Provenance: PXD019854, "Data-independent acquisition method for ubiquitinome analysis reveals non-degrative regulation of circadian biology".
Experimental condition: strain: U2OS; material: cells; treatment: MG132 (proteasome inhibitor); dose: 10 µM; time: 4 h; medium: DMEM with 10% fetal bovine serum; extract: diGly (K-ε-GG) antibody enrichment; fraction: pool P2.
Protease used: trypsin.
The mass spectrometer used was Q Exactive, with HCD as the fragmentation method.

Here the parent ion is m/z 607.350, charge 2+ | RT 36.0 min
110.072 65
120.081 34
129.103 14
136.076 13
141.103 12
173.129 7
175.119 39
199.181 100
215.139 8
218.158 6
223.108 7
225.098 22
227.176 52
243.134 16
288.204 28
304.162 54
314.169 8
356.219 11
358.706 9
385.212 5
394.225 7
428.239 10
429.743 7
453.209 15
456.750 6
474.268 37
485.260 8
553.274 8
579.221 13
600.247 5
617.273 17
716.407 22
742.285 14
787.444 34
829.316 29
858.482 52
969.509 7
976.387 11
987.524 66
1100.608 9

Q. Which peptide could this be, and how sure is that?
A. ILEAAK[GG]GEIR
Confidence: very strong

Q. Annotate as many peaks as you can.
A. 175.119 y1 +R, 288.204 y2 +I, 474.268 y4 +GE, 716.407 y5 +K[GG], 358.706 y5++, 787.444 y6 +A, 394.225 y6++, 858.482 y7 +A, 429.743 y7++, 987.524 y8 +E, 1100.608 y9 +L, 227.176 b2 +IL, 356.219 b3 +E, 969.509 y8-H2O, 485.260 y8-H2O++, 199.181 a2, 215.139 LE-CO internal, 243.134 LE internal, 314.169 LEA internal, 385.212 LEAA internal